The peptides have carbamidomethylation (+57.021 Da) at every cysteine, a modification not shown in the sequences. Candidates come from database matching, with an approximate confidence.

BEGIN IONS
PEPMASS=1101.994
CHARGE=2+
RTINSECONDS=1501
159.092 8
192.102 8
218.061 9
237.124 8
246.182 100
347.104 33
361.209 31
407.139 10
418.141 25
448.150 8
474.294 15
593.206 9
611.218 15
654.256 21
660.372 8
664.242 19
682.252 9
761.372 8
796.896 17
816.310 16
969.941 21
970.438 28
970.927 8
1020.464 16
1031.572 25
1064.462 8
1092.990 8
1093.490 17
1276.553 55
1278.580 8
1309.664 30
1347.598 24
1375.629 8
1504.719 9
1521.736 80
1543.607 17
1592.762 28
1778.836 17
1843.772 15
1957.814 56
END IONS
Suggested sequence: YTCGEAPDYDRSQWLDVK
Match probability: 0.99
Modifications: only the fixed ones; Theoretical neutral mass: 2201.9688 Da; Backbone bonds with an ion: 11 of 17; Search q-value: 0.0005; Protein: Glutathione S-transferase Mu 3 (GSTM3, P21266); Organism: Homo sapiens
Fragment ions: {"246.182": "y2", "361.209": "y3", "474.294": "y4", "660.372": "y5", "1031.572": "y8", "1309.664": "y10", "1521.736": "y12", "761.372": "y12 2+", "1592.762": "y13", "796.896": "y13 2+", "1778.836": "y15", "969.941": "y16 2+", "1020.464": "y17 2+", "611.218": "b5", "682.252": "b6", "1543.607": "b13", "1957.814": "b16", "1504.719": "y12-NH3", "407.139": "b3-H2O", "593.206": "b5-H2O", "664.242": "b6-H2O", "237.124": "a2", "654.256": "a6", "1092.990": "precursor-H2O 2+", "1093.490": "precursor-NH3 2+", "218.061": "internal CG", "347.104": "internal CGE", "418.141": "internal CGEA", "448.150": "internal TCGE", "159.092": "immonium W", "970.438": "y16 2+ iso1"}

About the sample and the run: Sampled organism(s): Homo sapiens. Conditions of this sample: material: cell lysate GST pull-down; extract: GST affinity purification, tryptic peptides. The digestion used trypsin. Acquisition: HCD on Q Exactive.